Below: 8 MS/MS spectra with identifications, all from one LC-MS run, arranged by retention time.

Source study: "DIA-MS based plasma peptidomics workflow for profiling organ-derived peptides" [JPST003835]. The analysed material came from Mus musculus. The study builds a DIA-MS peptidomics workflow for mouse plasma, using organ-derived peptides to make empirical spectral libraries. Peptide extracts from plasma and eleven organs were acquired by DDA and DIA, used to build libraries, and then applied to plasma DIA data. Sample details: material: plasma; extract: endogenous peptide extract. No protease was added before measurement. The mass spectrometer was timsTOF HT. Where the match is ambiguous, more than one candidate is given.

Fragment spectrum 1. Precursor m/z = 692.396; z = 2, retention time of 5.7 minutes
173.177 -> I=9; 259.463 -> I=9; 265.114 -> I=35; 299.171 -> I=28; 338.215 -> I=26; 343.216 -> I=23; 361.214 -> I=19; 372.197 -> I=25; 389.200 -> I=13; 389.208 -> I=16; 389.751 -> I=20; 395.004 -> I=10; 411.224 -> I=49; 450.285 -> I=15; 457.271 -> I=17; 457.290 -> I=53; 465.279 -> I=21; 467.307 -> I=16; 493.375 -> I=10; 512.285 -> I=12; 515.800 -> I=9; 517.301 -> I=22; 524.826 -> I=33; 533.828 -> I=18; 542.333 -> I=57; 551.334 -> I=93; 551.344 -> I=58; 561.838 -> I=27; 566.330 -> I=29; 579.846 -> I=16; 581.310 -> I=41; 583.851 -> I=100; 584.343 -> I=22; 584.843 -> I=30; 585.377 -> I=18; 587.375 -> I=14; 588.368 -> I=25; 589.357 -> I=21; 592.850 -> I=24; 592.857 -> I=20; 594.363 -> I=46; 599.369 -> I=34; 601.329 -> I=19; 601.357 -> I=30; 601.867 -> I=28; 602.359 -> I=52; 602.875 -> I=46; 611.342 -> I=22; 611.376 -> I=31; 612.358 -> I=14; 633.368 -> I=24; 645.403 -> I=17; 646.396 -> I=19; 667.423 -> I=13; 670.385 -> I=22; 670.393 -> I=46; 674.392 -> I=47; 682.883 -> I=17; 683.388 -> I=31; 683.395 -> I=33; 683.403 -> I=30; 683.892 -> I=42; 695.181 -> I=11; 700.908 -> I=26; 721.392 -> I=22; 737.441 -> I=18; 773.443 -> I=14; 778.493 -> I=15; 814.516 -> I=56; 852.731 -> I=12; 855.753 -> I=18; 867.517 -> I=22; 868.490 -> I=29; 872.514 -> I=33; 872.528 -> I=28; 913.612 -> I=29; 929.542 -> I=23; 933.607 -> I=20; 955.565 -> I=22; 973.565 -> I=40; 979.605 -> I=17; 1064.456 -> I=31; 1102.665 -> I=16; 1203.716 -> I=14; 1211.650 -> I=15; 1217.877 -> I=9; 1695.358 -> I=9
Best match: TSTVKKQVTKTY [0.99]
Chemical formula: C61H106N16O20; Share of listed intensity explained: 26%; Observed mass: 1382.777 Da
Marked peaks: 265.114 = y2-H2O, 389.200 = b4, 411.224 = y3, 517.301 = b5, 542.333 = b10-H2O++, 551.334 = b10++, 589.357 = y10-H2O++, 592.857 = b11-H2O++, 601.867 = b11++, 611.342 = y5, 633.368 = y11-NH3++, 645.403 = b6, 683.388 = prec-H2O++, 683.892 = prec-NH3++, 721.392 = y6-H2O, 773.443 = b7, 872.514 = b8, 955.565 = b9-H2O, 973.565 = b9

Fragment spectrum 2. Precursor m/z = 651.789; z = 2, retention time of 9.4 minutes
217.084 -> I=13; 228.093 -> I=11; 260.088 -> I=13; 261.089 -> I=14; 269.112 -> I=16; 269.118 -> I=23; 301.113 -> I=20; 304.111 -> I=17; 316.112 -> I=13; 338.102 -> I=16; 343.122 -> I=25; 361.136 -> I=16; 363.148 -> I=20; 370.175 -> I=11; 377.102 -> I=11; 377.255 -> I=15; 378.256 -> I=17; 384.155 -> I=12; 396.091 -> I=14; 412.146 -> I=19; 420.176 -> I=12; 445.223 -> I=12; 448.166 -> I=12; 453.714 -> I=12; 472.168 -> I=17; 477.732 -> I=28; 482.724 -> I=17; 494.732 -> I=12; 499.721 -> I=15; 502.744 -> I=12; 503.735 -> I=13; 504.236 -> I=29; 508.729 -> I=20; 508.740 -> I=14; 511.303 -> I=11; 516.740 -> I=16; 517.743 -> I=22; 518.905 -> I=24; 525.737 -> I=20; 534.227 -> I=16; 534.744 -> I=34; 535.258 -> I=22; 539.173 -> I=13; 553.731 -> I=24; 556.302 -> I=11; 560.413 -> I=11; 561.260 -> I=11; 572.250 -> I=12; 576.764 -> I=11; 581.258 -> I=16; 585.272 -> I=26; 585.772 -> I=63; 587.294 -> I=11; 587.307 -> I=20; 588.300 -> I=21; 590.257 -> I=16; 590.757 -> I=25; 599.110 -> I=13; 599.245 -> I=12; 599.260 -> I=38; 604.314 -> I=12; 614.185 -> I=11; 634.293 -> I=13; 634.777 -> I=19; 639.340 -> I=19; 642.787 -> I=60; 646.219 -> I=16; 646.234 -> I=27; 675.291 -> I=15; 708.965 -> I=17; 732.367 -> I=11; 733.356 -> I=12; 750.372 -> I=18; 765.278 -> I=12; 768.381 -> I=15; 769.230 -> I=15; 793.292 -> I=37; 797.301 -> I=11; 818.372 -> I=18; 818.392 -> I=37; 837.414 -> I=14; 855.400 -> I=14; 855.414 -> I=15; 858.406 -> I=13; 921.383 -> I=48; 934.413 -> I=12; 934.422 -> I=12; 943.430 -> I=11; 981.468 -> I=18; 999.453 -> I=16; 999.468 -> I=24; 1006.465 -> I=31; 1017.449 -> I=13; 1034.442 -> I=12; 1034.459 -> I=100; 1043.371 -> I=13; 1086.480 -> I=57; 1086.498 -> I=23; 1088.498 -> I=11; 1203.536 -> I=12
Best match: TDSGSSEEKLYS [0.99]
Chemical formula: C53H83N13O25; Share of listed intensity explained: 37%; Observed mass: 1301.563 Da
Marked peaks: 217.084 = b2, 260.088 = int DSG, 269.112 = y2, 304.111 = b3, 343.122 = b4-H2O, 361.136 = b4, 420.176 = a5, 448.166 = b5, 508.729 = b10-H2O++, 517.743 = b10++, 534.744 = y10-H2O++, 590.257 = b11-H2O++, 590.757 = b11-NH3++, 599.260 = b11++, 639.340 = y5, 642.787 = prec-H2O++, 646.234 = b7-H2O, 750.372 = y6-H2O, 768.381 = y6, 793.292 = b8, 837.414 = y7-H2O, 855.414 = y7, 921.383 = b9, 981.468 = y9-H2O, 999.468 = y9, 1017.449 = b10-NH3, 1034.459 = b10, 1086.498 = y10

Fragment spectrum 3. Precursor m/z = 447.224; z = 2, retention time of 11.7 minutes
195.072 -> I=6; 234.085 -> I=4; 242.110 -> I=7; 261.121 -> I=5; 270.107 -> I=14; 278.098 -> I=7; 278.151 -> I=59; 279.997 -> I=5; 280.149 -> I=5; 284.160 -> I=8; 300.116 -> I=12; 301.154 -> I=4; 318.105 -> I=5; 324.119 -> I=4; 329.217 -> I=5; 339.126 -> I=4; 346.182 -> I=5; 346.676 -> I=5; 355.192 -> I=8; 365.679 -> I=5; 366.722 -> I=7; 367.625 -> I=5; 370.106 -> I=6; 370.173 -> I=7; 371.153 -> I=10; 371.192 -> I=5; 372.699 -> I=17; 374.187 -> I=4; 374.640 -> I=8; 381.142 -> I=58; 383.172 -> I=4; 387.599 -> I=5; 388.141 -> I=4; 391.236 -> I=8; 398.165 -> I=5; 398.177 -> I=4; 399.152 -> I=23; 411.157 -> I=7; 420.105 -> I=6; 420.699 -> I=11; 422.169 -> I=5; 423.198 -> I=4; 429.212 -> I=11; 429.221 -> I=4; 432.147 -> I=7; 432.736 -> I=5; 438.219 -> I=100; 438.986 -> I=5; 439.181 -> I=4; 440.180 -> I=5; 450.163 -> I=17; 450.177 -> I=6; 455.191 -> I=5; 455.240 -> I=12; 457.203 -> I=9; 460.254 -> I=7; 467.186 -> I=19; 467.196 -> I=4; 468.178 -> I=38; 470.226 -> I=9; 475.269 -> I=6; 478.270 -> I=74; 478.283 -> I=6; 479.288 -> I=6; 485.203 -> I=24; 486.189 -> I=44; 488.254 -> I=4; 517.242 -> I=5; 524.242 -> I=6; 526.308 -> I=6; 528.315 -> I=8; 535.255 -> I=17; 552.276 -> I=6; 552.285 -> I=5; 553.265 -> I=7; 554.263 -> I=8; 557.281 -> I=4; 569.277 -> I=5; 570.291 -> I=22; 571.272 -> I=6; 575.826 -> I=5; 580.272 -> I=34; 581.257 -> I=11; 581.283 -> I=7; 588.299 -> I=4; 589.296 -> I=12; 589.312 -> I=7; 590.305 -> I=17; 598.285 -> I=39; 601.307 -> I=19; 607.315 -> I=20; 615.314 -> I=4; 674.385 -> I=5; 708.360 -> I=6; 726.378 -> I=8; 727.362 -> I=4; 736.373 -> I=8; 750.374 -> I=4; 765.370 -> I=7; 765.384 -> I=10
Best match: QGTESIKM [0.99]
Chemical formula: C36H64N10O14S; Share of listed intensity explained: 42%; Observed mass: 892.433 Da
Marked peaks: 270.107 = b3-NH3, 278.151 = y2, 329.217 = int SIK, 372.699 = b7++, 374.187 = y7-H2O++, 391.236 = y3, 398.165 = b4-H2O, 399.152 = b4-NH3, 438.219 = prec-H2O++, 460.254 = y4-H2O, 478.270 = y4, 485.203 = b5-H2O, 486.189 = b5-NH3, 589.296 = y5-H2O, 598.285 = b6-H2O, 607.315 = y5, 708.360 = y6, 726.378 = b7-H2O, 727.362 = b7-NH3, 765.384 = y7

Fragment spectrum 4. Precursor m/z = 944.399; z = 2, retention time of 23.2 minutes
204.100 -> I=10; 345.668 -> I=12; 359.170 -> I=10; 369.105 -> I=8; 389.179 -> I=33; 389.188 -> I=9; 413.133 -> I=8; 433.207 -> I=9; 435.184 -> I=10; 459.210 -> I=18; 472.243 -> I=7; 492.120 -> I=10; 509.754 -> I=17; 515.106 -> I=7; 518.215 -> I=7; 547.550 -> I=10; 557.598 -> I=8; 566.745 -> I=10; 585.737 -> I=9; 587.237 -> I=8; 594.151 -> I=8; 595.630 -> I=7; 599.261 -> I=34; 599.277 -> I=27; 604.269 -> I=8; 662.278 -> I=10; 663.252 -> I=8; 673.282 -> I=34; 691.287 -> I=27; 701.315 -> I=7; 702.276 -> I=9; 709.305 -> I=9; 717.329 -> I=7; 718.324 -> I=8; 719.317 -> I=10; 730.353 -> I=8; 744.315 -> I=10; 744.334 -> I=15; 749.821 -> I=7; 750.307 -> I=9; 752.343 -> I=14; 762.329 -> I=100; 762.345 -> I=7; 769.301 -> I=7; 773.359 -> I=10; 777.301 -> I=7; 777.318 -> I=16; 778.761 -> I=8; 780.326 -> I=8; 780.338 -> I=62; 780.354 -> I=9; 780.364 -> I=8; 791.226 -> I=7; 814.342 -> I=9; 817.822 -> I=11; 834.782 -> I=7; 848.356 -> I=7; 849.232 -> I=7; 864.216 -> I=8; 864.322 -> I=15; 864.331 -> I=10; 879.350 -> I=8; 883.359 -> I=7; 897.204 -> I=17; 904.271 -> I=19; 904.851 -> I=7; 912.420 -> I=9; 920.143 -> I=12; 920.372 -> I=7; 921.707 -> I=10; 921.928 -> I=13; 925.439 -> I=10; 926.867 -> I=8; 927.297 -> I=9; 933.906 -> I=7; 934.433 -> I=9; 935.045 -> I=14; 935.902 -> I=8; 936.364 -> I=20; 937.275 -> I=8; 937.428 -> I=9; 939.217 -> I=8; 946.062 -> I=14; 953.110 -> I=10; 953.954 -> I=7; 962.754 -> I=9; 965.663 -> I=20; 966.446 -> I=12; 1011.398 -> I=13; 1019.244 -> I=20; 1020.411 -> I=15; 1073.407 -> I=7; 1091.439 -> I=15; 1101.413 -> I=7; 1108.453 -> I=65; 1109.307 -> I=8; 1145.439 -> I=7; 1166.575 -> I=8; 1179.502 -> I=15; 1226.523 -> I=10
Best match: TVEEYSAPFSDGSEQGNA [0.99]
Chemical formula: C79H114N20O34; Share of listed intensity explained: 34%; Observed mass: 1886.783 Da
Marked peaks: 204.100 = y2, 389.179 = y4, 459.210 = b4, 518.215 = y5, 587.237 = y6-H2O, 604.269 = b5-H2O, 662.278 = y7, 691.287 = b6-H2O, 709.305 = b6, 752.343 = a7, 762.329 = b7-H2O, 777.301 = y8, 780.338 = b7, 864.331 = y9, 935.902 = prec-NH3++, 1011.398 = y10, 1091.439 = y11-NH3, 1108.453 = y11, 1179.502 = y12, 1226.523 = b11

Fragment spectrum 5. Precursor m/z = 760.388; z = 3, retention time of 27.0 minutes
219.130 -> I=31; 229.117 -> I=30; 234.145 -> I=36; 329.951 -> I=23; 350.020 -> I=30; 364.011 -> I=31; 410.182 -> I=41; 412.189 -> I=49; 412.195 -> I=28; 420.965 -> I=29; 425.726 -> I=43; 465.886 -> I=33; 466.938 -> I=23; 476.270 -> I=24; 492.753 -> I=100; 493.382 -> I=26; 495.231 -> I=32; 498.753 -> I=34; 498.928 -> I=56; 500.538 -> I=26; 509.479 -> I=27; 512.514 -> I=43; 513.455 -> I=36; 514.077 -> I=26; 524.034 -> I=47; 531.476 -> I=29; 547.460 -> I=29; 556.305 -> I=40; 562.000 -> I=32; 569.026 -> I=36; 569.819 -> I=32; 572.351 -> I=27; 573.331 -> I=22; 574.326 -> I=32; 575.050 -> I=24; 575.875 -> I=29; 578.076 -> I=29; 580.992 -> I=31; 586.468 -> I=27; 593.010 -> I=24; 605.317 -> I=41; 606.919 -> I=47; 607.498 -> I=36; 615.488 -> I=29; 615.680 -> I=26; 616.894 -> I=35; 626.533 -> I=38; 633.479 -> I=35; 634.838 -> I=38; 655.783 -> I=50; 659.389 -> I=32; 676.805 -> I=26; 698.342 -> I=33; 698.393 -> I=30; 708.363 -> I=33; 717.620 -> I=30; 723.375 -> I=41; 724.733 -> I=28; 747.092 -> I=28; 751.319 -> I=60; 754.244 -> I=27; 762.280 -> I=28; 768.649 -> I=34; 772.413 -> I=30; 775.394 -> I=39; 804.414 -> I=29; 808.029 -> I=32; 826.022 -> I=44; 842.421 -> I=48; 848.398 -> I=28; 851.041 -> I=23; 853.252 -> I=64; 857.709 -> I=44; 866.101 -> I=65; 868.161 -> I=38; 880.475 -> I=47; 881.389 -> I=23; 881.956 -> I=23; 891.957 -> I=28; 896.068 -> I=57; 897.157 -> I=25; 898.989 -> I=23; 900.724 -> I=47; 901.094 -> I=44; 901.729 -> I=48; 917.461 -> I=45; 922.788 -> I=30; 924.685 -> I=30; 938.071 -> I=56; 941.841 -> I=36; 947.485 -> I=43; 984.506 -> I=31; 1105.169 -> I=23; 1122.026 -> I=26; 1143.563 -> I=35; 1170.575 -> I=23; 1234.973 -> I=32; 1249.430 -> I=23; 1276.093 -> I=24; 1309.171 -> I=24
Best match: LMDPKVSLPQGEPQGEPLEKS [0.90]
Chemical formula: C99H163N25O34S; Share of listed intensity explained: 9%; Observed mass: 2278.142 Da
Marked peaks: 234.145 = y2, 476.270 = y4, 492.753 = y9++, 556.305 = y5-NH3, 573.331 = y5, 698.342 = y13++, 984.506 = y9, 1170.575 = y11

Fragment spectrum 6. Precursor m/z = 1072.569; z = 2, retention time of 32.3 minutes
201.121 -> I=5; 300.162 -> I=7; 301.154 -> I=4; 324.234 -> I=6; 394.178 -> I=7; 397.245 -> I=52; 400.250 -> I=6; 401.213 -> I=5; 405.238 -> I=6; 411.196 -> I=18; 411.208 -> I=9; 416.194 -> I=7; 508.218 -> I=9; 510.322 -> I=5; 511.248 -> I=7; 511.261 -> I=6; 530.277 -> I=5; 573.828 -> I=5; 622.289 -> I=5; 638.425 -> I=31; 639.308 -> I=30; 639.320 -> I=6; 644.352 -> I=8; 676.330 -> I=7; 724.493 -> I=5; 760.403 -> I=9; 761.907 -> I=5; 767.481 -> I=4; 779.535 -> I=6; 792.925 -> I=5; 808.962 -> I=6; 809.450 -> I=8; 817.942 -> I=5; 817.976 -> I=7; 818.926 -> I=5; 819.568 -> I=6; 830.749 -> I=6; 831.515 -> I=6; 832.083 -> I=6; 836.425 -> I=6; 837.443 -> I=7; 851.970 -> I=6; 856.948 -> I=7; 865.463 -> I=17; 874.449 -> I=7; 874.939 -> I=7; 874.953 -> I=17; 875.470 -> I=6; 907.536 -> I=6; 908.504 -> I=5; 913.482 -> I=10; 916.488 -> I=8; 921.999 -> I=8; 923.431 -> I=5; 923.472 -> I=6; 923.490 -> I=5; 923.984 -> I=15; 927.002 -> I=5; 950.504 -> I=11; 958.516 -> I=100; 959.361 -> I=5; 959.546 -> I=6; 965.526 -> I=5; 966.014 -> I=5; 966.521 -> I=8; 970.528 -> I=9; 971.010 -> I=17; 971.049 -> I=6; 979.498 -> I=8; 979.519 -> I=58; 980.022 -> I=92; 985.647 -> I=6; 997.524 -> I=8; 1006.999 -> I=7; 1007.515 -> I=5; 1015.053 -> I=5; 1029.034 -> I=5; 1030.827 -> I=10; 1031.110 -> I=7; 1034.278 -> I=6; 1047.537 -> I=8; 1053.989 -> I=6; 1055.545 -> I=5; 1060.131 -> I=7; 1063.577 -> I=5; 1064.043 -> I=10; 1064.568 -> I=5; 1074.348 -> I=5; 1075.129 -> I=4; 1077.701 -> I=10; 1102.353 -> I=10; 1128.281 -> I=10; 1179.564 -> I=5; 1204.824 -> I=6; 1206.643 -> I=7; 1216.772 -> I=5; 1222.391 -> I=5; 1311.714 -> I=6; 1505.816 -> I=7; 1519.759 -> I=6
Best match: DLPGQQPVSEQAQQKLPLPA [0.90]
Chemical formula: C94H154N26O31; Share of listed intensity explained: 46%; Observed mass: 2143.123 Da
Marked peaks: 201.121 = a2, 397.245 = y4, 411.196 = int PGQQ, 510.322 = y5, 511.248 = b5, 622.289 = b6-NH3, 638.425 = y6, 639.308 = b6, 874.449 = b16++, 958.516 = y18++, 970.528 = b18-H2O++, 971.010 = b18-NH3++, 979.519 = b18++, 980.022 = b18++ 13C, 1015.053 = y19++, 1063.577 = prec-H2O++, 1064.043 = prec-NH3++, 1179.564 = b11, 1505.816 = y14

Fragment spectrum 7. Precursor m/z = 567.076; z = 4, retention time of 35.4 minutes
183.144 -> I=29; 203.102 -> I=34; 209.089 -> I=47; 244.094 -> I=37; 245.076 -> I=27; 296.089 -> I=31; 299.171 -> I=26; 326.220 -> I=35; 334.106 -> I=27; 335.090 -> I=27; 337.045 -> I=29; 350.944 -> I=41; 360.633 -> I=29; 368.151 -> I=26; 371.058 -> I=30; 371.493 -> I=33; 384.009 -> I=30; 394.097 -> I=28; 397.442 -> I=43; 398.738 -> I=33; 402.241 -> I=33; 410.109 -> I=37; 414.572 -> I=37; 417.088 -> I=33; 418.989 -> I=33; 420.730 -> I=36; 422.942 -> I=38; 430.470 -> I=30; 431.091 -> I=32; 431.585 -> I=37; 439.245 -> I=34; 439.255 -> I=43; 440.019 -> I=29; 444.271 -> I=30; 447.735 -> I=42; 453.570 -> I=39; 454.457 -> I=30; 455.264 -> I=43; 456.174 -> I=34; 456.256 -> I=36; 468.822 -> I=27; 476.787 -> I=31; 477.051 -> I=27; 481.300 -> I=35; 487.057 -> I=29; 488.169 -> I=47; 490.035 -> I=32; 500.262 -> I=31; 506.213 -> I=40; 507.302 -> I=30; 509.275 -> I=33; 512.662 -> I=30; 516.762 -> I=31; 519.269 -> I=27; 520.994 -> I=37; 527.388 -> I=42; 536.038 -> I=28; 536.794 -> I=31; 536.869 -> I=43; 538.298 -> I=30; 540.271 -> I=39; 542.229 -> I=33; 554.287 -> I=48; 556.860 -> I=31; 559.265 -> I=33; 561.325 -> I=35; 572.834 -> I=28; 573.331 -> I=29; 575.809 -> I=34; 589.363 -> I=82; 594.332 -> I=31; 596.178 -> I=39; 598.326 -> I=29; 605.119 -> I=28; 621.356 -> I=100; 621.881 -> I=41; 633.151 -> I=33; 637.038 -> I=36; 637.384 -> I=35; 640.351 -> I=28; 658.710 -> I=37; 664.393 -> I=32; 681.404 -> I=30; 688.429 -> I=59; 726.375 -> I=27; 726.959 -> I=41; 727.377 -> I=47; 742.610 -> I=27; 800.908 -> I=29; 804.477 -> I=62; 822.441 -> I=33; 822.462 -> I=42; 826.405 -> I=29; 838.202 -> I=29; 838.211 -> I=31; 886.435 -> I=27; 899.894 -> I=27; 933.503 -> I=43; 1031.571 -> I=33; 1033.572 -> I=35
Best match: IDQLQKNLAPLVEDVQSKVK [0.90]
Chemical formula: C100H173N27O32; Share of listed intensity explained: 16%; Observed mass: 2264.275 Da
Marked peaks: 402.241 = y7++, 414.572 = y11+++, 420.730 = b7++, 561.325 = b10++, 572.834 = y10++, 573.331 = y10++ 13C, 589.363 = y5, 598.326 = b5, 621.356 = y11++, 637.038 = y17+++, 688.429 = y6, 822.441 = b7-H2O, 1031.571 = y9

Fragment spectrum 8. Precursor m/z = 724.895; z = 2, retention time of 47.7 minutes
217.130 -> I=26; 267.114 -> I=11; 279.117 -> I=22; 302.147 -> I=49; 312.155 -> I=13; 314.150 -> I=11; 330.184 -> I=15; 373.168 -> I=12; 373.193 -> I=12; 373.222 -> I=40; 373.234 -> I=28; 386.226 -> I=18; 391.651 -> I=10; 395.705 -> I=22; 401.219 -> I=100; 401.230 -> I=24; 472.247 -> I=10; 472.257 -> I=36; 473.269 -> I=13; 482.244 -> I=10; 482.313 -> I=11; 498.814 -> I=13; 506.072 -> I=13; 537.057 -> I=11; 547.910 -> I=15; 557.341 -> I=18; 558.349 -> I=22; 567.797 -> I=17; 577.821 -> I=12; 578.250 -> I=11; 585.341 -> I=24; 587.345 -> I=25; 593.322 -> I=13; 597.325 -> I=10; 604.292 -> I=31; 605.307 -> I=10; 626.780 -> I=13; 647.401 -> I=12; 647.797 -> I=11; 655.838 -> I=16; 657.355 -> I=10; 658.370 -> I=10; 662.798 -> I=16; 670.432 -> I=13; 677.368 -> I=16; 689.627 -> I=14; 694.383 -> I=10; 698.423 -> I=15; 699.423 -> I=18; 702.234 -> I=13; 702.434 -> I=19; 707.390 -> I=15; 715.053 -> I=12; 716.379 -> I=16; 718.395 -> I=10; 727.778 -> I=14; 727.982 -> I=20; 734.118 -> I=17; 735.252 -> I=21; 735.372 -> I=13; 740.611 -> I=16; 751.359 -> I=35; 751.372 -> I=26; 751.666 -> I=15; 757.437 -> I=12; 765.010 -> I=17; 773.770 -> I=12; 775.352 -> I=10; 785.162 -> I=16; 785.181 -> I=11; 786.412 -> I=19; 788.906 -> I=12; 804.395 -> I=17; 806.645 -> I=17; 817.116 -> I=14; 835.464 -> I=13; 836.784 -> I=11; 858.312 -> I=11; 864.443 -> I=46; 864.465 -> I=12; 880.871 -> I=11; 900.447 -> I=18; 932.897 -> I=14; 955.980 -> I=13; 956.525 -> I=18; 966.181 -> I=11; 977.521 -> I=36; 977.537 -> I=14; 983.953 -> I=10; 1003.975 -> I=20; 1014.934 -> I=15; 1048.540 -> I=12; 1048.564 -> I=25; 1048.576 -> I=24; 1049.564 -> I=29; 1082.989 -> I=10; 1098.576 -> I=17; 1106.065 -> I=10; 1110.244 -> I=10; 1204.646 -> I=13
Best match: PFGVALLFGGVDEK [0.99]
Chemical formula: C69H105N15O19; Share of listed intensity explained: 31%; Observed mass: 1447.775 Da
Marked peaks: 217.130 = a2, 302.147 = b3, 373.168 = y3-H2O, 373.222 = a4, 401.219 = b4, 472.247 = y4-H2O, 472.257 = b5, 557.341 = a6, 585.341 = b6, 604.292 = y6, 698.423 = b7, 716.379 = prec-NH3++, 751.359 = y7, 864.443 = y8, 977.537 = y9, 1048.564 = y10, 1049.564 = y10 13C, 1204.646 = y12